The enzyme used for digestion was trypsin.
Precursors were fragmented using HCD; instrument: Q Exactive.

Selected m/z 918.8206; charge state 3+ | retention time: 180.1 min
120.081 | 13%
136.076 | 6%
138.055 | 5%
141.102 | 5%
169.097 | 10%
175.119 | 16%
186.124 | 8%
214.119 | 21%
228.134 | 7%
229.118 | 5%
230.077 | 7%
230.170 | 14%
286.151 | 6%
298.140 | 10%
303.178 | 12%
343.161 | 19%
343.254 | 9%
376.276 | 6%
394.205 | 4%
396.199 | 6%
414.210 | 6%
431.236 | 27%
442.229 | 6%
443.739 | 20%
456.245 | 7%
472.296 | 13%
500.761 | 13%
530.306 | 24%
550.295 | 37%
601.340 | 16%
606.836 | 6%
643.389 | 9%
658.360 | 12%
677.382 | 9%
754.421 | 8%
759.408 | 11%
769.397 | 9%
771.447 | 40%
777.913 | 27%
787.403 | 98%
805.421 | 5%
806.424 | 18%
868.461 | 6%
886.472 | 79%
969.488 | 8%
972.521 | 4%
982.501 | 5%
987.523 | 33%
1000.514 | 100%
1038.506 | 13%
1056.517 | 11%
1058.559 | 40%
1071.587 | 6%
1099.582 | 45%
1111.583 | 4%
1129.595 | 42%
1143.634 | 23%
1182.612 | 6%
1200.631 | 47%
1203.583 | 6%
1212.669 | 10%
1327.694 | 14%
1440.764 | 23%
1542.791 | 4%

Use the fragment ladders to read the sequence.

With m/z 918.8206 and charge 3+, the precursor has a neutral mass of 2753.440 Da.

Series: y; read from: C-terminus; start: water plus a proton (19.018):
y1 175.119: +156.101 = R
y2 303.178: +128.059 = Q
y3 431.236: +128.058 = Q
y4 530.306: +99.070 = V
y5 643.389: +113.083 = L/I
y6 771.447: +128.058 = Q
y8 987.523: +216.076 = a gap that could be D + T, or E + S
y9 1058.559: +71.036 = A
y10 1129.595: +71.036 = A
y11 1200.631: +71.036 = A
y? 1542.791: +342.160 = an unassigned stretch
Mass difference, last y ion to MH+: 1211.66 = an unassigned stretch

b series, N-terminal residue first, counted from a proton (1.007):
b1 343.254: +342.247 = L/I with the terminal +229.16
b2 472.296: +129.042 = E
b3 601.340: +129.044 = E
b4 658.360: +57.020 = G
b5 787.403: +129.043 = E
b6 886.472: +99.069 = V
b7 1000.514: +114.042 = N
b8 1099.582: +99.068 = V
b9 1212.669: +113.087 = L/I
b10 1327.694: +115.025 = D

Joining the ladders at b 1327.694 and y 1200.631: 227.13 = a gap that could be A + R, or L/I + N, or Q + V

That gives (tmt)-LEEGEVNVLD[227.13]AAA[216.076]QLVQQR; these steps do not settle the rest. L is written for L/I.

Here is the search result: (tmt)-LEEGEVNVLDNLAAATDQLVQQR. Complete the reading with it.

- NL: calculated 227.127, observed 227.13
- TD: calculated 216.075, observed 216.076
The peptide's calculated mass is 2753.440 Da.

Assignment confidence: 99%
Assigned peaks: y1 at 175.119, y2 at 303.178, y3 at 431.236, y4 at 530.306, y5 at 643.389, y6 at 771.447, y7++ at 443.739, y8 at 987.523, y9 at 1058.559, y10 at 1129.595, y11 at 1200.631, y14 at 1542.791, b1 at 343.254, b2 at 472.296, b3 at 601.340, b4 at 658.360, b5 at 787.403, b6 at 886.472, b7 at 1000.514, b8 at 1099.582, b9 at 1212.669, b10 at 1327.694, y2-NH3 at 286.151, y3-NH3 at 414.210, y6-NH3 at 754.421, y10-H2O at 1111.583, y11-H2O at 1182.612, b5-H2O at 769.397, b6-H2O at 868.461, b7-H2O at 982.501, a5 at 759.408, a7 at 972.521, a8 at 1071.587, VN-CO internal at 186.124, VN internal at 214.119, NL internal at 228.134, EV internal at 229.118, DN internal at 230.077, EVN internal at 343.161, EVNV internal at 442.229, LDNL internal at 456.245, whole tag at 230.170